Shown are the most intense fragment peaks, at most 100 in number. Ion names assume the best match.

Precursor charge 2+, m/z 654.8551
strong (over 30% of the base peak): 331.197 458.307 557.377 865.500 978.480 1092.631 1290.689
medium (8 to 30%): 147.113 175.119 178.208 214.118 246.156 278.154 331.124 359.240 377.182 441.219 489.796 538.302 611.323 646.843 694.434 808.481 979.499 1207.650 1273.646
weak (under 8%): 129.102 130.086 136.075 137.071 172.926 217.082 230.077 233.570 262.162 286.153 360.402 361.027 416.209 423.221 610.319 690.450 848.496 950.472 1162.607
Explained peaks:
mz,ion
175.119,y1 +R
246.156,y2 +A
359.240,y3 +I
458.307,y4 +V
557.377,y5 +V
694.434,y6 +H
808.481,y7 +N
865.500,y8 +G
489.796,y9(2+) +L
1092.631,y10 +N
1207.650,y11 +N[Deamidated]
217.082,b2 +TN[Deamidated]
331.124,b3 +N
950.472,b9
538.302,y10-NH3(2+)
230.077,internal N[Deamidated]N
Hits:
1. TN[Deamidated]NLGNHVVIAR, almost certain, 98%
Modifications: deamidation on N2 | Monoisotopic mass: 1307.6946 Da | Bond coverage: 11 of 11 | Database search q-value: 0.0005

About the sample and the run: Species in the dataset: Spodoptera frugiperda and Trichoplusia ni. Sample conditions: strain: High Five; material: cells; extract: tryptic peptides, high pH reversed-phase prefractionated; method: MaxQuant Andromeda peak list, HCD FTMS. Proteins were cut into peptides with trypsin. Fragments with a clear isotope pattern were recalculated as singly charged ions.